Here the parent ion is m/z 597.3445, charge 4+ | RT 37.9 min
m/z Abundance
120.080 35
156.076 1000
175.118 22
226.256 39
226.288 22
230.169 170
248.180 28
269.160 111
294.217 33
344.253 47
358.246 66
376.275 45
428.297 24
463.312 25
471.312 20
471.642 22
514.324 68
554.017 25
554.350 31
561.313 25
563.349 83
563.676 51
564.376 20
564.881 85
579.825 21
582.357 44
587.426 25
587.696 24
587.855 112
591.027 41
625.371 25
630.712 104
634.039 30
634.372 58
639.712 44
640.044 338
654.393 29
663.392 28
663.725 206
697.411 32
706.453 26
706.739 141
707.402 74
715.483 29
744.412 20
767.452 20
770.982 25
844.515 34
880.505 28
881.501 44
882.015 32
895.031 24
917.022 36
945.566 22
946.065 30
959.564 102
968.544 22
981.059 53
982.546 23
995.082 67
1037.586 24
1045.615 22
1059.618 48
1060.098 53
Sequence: [TMT6plex]-K[TMT6plex]QPIK[TMT6plex]EEFTEAEIH (confidence 0.99)
Modifications: a TMT 6/10/11-plex tag on the N-terminus, a TMT 6/10/11-plex tag on K1 and a TMT 6/10/11-plex tag on K5
Chemical formula: C100[13C]12H179N22[15N]3O31
Theoretical neutral mass: 2385.3512 Da
Precursor mass error: -1.0 ppm
Matched intensity: 62%
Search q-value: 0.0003
Protein's organism: Homo sapiens
Residues the ladder does not order: P3-I4
What each peak is:
156.076 y1
269.160 y2
587.426 b1
294.217 b1²⁺
715.483 b2
358.246 b2²⁺
463.312 b4²⁺
428.297 b5³⁺
471.312 b6³⁺
770.982 b7²⁺
514.324 b7³⁺
844.515 b8²⁺
563.349 b8³⁺
895.031 b9²⁺
959.564 b10²⁺
640.044 b10³⁺
995.082 b11²⁺
663.725 b11³⁺
706.739 b12³⁺
120.080 F immonium
230.169 cleaved tag
471.642 b6³⁺ isotope

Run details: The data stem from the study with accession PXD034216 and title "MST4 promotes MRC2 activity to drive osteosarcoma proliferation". The material is from Homo sapiens. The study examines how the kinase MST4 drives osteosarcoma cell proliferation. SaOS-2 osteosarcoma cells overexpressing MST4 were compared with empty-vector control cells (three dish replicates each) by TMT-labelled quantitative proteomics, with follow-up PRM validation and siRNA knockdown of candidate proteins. Sample conditions: strain: SaOS-2; material: osteosarcoma cells; tmt mix: MST4 overexpression and empty vector control, three replicates each. Peptides were generated by digestion with trypsin. Spectra were recorded on Orbitrap Fusion using HCD fragmentation.